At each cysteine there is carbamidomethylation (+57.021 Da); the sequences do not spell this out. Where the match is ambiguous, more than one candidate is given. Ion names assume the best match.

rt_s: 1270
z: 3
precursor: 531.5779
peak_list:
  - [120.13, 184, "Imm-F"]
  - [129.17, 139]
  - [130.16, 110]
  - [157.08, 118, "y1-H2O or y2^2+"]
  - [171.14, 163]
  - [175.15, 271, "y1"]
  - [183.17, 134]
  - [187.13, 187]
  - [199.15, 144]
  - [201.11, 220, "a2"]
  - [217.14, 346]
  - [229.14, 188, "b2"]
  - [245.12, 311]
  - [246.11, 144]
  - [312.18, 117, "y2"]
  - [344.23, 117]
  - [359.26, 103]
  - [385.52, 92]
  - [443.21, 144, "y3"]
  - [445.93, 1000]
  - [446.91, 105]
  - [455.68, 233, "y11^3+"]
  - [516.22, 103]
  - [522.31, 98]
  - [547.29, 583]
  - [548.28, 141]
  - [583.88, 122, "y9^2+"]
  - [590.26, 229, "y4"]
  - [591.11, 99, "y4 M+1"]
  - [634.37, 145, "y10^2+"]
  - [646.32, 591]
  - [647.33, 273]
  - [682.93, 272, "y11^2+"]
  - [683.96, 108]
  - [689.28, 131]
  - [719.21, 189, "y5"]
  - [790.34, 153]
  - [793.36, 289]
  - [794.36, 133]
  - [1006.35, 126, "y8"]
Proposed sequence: IDPTCSSLEFMHR - 0.99
Formula: C67H105N19O22S2
Precursor mass error: -0.3 ppm
Cleavages seen: 9 of 12
Protein: Splicing factor 3B subunit 3 (Sf3b3, Q9W0M7)
Measured neutral mass: 1591.712 Da

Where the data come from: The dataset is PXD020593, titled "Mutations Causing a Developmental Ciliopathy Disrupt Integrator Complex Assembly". Species in the dataset: Drosophila melanogaster and Homo sapiens. The peptides result from digestion with trypsin. Run on Orbitrap Fusion. Fragments were measured at unit resolution, so match them within 0.5 m/z.